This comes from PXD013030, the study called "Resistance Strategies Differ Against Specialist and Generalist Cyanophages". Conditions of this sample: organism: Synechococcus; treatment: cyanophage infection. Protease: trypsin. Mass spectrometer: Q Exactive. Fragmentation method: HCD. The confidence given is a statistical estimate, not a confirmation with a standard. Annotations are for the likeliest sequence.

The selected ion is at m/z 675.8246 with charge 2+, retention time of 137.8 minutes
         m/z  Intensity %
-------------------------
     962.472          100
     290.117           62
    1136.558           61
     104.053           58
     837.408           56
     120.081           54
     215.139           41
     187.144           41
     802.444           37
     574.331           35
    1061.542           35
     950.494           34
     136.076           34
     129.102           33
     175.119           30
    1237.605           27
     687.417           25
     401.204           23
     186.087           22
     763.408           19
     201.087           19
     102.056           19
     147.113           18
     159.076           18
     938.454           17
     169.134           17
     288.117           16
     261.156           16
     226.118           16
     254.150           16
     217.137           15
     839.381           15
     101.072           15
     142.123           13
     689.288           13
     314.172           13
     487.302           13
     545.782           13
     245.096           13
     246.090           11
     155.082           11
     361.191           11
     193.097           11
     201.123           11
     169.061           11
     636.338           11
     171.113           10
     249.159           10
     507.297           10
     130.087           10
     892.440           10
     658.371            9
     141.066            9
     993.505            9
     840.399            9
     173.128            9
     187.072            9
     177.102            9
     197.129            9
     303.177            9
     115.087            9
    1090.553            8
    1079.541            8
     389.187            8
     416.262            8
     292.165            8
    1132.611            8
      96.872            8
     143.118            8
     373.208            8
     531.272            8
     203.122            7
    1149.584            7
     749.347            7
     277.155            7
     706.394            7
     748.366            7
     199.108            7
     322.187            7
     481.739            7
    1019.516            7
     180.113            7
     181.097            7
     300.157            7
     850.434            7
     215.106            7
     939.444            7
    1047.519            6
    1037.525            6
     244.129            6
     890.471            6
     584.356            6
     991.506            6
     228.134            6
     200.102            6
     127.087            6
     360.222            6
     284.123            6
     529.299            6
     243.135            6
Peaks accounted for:
mz,ion
175.119,y1
303.177,y2
416.262,y3
487.302,y4
574.331,y5
687.417,y6
802.444,y7
962.472,y8
481.739,y8++
1061.542,y9
531.272,y9++
159.076,b2
290.117,b3
389.187,b4
141.066,b2-H2O
361.191,a4
101.072,immonium Q
104.053,immonium M
Likeliest peptide: TGMVC(cam)DLSALQR - highly likely
PTMs: carbamidomethylation on C5; Error: -6.3 ppm; Explained intensity: 30%; Cleavages seen: 10 of 11; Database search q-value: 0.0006; Neutral mass: 1349.635 Da; Residues the ladder does not order: T1-G2